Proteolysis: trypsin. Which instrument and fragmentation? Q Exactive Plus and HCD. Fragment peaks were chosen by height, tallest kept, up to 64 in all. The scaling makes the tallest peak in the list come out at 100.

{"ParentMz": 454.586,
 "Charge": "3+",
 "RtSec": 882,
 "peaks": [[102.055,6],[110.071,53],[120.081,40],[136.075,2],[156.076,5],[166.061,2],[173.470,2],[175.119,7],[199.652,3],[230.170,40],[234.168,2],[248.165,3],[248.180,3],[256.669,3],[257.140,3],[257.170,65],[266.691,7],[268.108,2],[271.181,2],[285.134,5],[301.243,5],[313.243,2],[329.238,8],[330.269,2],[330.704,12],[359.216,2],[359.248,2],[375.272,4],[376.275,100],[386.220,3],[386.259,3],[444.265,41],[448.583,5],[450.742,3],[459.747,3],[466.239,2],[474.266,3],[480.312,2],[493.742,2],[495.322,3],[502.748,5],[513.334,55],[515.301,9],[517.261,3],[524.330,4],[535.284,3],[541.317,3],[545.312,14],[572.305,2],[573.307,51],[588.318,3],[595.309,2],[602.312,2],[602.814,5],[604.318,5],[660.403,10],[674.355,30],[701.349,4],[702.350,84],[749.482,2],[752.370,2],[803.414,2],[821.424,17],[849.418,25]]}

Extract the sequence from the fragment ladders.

Precursor m/z 454.586, charge 3+, neutral mass 1360.736 Da.

y ladder (C-terminus first), start = water + proton (19.018):
y1 376.275: +357.257 = K(+229.16)
y2 513.334: +137.059 = H
y3 660.403: +147.069 = F
Step from the last y ion to MH+: 701.34 = an unresolved gap

Series: b; read from: N-terminus; start: a proton (1.007):
b1 329.238: +328.231 = V with the terminal +229.16
b2 444.265: +115.027 = D
b3 573.307: +129.042 = E
b4 702.350: +129.043 = E
b5 849.418: +147.068 = F
From the last b ion to the whole peptide (MH+, less water): 494.31 = a gap that fits H + K(+229.16) (order open)

The spectrum matches [TMT6plex]-VDEEFHK[TMT6plex], whose calculated mass is 1360.739 Da.

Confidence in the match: firm
Identified fragments: 102.055 -> Imm-E; 110.071 -> Imm-H; 120.081 -> Imm-F; 230.170 -> tag ion; 257.140 -> FH-CO internal; 257.170 -> y_2^2+; 285.134 -> FH internal; 301.243 -> a_1; 329.238 -> b_1; 330.704 -> y_3^2+; 359.248 -> y_1-NH3; 376.275 -> y_1; 386.220 -> y_4-H2O^2+; 444.265 -> b_2; 448.583 -> p-H2O^3+; 450.742 -> y_5-H2O^2+; 459.747 -> y_5^2+; 493.742 -> b_6^2+; 495.322 -> y_2-H2O; 513.334 -> y_2; 517.261 -> y_6^2+; 545.312 -> a_3; 573.307 -> b_3; 660.403 -> y_3; 674.355 -> a_4; 702.350 -> b_4; 821.424 -> a_5; 849.418 -> b_5